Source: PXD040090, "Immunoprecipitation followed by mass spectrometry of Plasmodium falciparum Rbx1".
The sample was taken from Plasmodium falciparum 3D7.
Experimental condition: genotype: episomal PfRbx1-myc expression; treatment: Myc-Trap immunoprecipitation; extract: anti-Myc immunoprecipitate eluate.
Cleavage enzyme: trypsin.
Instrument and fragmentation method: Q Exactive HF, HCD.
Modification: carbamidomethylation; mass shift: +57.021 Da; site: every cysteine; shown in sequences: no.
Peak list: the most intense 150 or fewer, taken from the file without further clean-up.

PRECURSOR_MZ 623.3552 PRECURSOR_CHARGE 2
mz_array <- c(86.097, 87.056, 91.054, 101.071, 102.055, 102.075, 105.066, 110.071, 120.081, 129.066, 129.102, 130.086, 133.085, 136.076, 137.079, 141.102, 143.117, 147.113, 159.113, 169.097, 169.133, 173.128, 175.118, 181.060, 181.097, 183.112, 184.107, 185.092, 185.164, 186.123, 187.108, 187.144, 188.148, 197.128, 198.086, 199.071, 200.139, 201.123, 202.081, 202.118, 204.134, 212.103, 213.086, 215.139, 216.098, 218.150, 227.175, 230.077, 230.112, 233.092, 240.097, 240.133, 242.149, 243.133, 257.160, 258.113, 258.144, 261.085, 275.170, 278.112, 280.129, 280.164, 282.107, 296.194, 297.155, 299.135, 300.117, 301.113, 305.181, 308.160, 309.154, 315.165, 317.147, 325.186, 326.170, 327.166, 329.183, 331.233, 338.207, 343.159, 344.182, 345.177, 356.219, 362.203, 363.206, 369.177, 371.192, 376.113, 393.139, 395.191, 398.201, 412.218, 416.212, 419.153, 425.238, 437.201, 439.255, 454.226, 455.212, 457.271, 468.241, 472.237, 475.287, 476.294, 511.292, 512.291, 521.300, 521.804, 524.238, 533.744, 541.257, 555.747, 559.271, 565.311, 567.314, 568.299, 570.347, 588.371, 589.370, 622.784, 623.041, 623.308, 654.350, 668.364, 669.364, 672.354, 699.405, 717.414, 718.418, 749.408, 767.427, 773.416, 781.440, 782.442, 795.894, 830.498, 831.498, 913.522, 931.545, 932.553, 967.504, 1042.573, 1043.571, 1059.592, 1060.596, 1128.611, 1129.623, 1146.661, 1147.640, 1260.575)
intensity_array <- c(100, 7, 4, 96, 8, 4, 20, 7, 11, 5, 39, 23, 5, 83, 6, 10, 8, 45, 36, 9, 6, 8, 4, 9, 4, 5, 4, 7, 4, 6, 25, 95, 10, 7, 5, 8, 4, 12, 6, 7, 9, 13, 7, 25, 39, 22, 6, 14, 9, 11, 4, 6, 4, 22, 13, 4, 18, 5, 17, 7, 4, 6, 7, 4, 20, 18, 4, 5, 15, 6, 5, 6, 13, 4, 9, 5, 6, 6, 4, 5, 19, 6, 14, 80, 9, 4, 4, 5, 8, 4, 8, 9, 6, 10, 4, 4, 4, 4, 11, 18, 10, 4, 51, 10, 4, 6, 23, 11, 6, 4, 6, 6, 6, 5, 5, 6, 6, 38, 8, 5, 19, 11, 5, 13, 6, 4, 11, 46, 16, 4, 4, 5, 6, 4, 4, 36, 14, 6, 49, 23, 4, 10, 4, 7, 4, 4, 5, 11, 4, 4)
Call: VSQTLEILSQK (confidence 99%)
Elemental formula: C54H96N14O19
Precursor mass error: -1.4 ppm
Intensity explained: 65%
Bonds covered: 9 of 10
Protein match: Dynamin-like protein (PF3D7_1145400, Q8IHR4)
Precursor neutral mass: 1244.696 Da
Annotation: 86.097 is Imm-L/I, 101.071 is Imm-Q, 102.055 is Imm-E, 102.075 is Imm-Q isotope, 129.102 is y1-H2O, 130.086 is y1-NH3, 147.113 is y1, 159.113 is a2, 169.097 is b2-H2O, 173.128 is internal-LS-CO, 183.112 is internal-LS-H2O, 187.108 is b2, 187.144 is internal-TL-CO, 188.148 is internal-TL-CO isotope, 197.128 is internal-TL-H2O, 198.086 is internal-SQ-H2O, 201.123 is internal-LS, 202.118 is internal-QT-CO, 212.103 is internal-QT-H2O, 215.139 is internal-TL, 216.098 is internal-SQ, 227.175 is internal-IL, 230.112 is internal-QT, 243.133 is internal-LE, 257.160 is y2-H2O, 258.144 is y2-NH3, 275.170 is y2, 297.155 is b3-H2O, 299.135 is internal-SQT-H2O, 315.165 is b3, 317.147 is internal-SQT, 326.170 is internal-TLE-H2O, 329.183 is internal-LSQ, 338.207 is internal-LEI-H2O, 344.182 is internal-TLE, 345.177 is y3-NH3, 356.219 is internal-LEI, 362.203 is y3, 363.206 is y3 isotope, 398.201 is b4-H2O, 416.212 is b4, 472.237 is internal-QTLE, 475.287 is y4, 476.294 is y4 isotope, 511.292 is b5-H2O, 521.300 is y9-H2O²⁺, 521.804 is y9-H2O²⁺ isotope, 565.311 is y10-NH3²⁺, 588.371 is y5, 589.370 is y5 isotope, 699.405 is y6-H2O, 717.414 is y6, 718.418 is y6 isotope, 830.498 is y7, 831.498 is y7 isotope, 931.545 is y8, 932.553 is y8 isotope, 1042.573 is y9-NH3, 1043.571 is y9-NH3 isotope